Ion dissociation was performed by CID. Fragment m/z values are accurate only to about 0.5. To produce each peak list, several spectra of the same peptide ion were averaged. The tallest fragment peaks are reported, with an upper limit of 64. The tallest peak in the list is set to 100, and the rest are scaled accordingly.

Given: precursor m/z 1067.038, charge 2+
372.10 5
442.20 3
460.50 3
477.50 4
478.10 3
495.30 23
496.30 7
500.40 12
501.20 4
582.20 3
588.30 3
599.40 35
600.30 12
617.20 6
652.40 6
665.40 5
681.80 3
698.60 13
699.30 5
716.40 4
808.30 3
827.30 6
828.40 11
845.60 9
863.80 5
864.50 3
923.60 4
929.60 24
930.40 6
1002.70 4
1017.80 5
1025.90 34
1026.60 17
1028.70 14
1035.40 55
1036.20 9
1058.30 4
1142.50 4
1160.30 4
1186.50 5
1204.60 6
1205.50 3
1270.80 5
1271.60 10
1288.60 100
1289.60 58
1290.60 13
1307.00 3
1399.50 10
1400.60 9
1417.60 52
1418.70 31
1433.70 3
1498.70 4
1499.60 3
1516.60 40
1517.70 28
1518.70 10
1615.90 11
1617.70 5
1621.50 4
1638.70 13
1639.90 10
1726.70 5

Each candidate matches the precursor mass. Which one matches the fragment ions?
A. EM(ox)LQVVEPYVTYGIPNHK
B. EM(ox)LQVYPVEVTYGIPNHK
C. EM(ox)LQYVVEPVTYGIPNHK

A, which is EM(ox)LQVVEPYVTYGIPNHK. Tally of matched b and y ions: 16 for A, 12 for B and 10 for C.

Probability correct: 99%
Matched peaks: 372.10 (b3-H2O) | 478.10 (y4-NH3) | 495.30 (y4) | 496.30 (y4 isotope) | 500.40 (b4-H2O) | 599.40 (b5-H2O) | 617.20 (b5) | 665.40 (y6) | 699.30 (b6-NH3) | 716.40 (b6) | 808.30 (y14++) | 827.30 (b7-H2O) | 828.40 (y7 or b7-NH3) | 845.60 (b7) | 929.60 (y8) | 930.40 (y8 isotope) | 1002.70 (y17++) | 1028.70 (y9) | 1186.50 (b10-H2O) | 1204.60 (b10) | 1205.50 (b10 isotope) | 1270.80 (y11-H2O) | 1271.60 (y11-NH3) | 1288.60 (y11) | 1289.60 (y11 isotope) | 1417.60 (y12) | 1418.70 (y12 isotope) | 1498.70 (y13-H2O) | 1499.60 (y13-H2O isotope) | 1516.60 (y13) | 1517.70 (y13 isotope) | 1615.90 (y14) | 1638.70 (b14) | 1726.70 (y15-NH3)